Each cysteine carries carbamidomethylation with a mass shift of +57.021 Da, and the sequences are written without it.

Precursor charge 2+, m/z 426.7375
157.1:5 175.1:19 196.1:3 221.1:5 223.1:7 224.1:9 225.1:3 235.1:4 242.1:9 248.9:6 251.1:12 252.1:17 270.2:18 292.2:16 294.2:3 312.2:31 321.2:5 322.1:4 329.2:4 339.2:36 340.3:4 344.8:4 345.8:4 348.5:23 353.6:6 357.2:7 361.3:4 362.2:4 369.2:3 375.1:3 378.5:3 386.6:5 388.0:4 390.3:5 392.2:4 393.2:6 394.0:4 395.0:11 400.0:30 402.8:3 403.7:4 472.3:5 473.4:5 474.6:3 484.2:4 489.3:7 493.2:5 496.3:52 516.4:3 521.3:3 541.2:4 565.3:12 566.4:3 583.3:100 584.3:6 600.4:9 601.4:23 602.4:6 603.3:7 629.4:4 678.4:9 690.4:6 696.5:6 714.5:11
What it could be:
#1 (+27.99)-QLSALHR - strong, 85%
Modified residues: formylation on the N-terminus
Monoisotopic mass: 851.4614 Da
Mass error: -1.1 ppm
Intensity explained: 53%
Cleavages seen: 5 of 6
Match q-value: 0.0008
Fragment ions:
157.1 5 ?
175.1 19 y1
196.1 3 ?
221.1 5 ?
223.1 7 ?
224.1 9 ?
225.1 3 ?
235.1 4 ?
242.1 9 a2
248.9 6 ?
251.1 12 ?
252.1 17 b2-18
270.2 18 b2
292.2 16 y5^2
294.2 3 y2-18
312.2 31 y2
321.2 5 ?
322.1 4 ?
329.2 4 a3
339.2 36 b3-18
340.3 4 ?
344.8 4 ?
345.8 4 ?
348.5 23 ?
353.6 6 ?
357.2 7 b3
361.3 4 ?
362.2 4 ?
369.2 3 ?
375.1 3 ?
378.5 3 ?
386.6 5 ?
388.0 4 ?
390.3 5 ?
392.2 4 ?
393.2 6 ?
394.0 4 ?
395.0 11 ?
400.0 30 ?
402.8 3 ?
403.7 4 ?
472.3 5 ?
473.4 5 ?
474.6 3 ?
484.2 4 ?
489.3 7 ?
493.2 5 ?
496.3 52 y4
516.4 3 ?
521.3 3 ?
541.2 4 ?
565.3 12 y5-18
566.4 3 ?
583.3 100 y5
584.3 6 y5 iso1
600.4 9 ?
601.4 23 ?
602.4 6 ?
603.3 7 ?
629.4 4 ?
678.4 9 b6
690.4 6 ?
696.5 6 y6
714.5 11 ?

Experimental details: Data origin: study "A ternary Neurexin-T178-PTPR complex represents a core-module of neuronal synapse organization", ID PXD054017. The study's record names Mus musculus and Rattus norvegicus. Sample conditions: material: brain membrane fraction; treatment: affinity purification with anti-GBRG2; method: Orbitrap Elite, CID top10. Cleaved with trypsin. Fragmentation = CID. Low-resolution MS/MS; allow 0.5 m/z on fragment masses.